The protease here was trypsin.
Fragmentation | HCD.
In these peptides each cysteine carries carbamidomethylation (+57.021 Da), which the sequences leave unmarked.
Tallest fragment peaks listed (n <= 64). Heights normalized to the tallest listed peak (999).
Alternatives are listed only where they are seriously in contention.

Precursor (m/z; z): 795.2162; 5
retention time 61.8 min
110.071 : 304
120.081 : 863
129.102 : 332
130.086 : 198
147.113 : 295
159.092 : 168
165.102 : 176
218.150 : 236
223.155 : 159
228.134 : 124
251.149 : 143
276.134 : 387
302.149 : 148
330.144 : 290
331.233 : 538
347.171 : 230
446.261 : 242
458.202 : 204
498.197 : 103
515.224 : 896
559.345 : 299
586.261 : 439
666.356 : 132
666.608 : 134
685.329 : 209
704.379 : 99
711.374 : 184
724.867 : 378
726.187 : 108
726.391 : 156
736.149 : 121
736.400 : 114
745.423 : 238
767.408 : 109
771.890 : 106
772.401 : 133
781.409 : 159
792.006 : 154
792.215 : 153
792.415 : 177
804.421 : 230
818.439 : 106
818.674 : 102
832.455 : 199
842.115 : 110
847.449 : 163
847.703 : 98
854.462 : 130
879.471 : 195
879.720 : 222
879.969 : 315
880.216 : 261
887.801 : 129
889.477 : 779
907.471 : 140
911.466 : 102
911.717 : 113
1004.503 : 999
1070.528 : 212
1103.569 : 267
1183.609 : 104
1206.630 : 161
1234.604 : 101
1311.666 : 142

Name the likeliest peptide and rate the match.
[Gln->pyro-Glu]-QAFQGAVQKELQHIVGSQHIRAEKAMVDGSWLDLAK (99%)

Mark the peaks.
147.113 → y1
218.150 → y2
331.233 → y3
446.261 → y4
559.345 → y5
745.423 → y6
832.455 → y7
889.477 → y8
1004.503 → y9
1103.569 → y10
1234.604 → y11
804.421 → y22(3+)
842.115 → y23(3+)
887.801 → y24(3+)
330.144 → b3
458.202 → b4
515.224 → b5
586.261 → b6
685.329 → b7
1070.528 → b10
1183.609 → b11
1311.666 → b12
724.867 → b13(2+)
781.409 → b14(2+)
129.102 → y1-H2O
130.086 → y1-NH3
498.197 → b5-NH3
772.401 → b14-H2O(2+)
302.149 → a3
223.155 → int(HI-CO)
228.134 → int(VQ)
251.149 → int(HI)
276.134 → int(FQ)
347.171 → int(AFQ)
110.071 → immonium H
120.081 → immonium F
159.092 → immonium W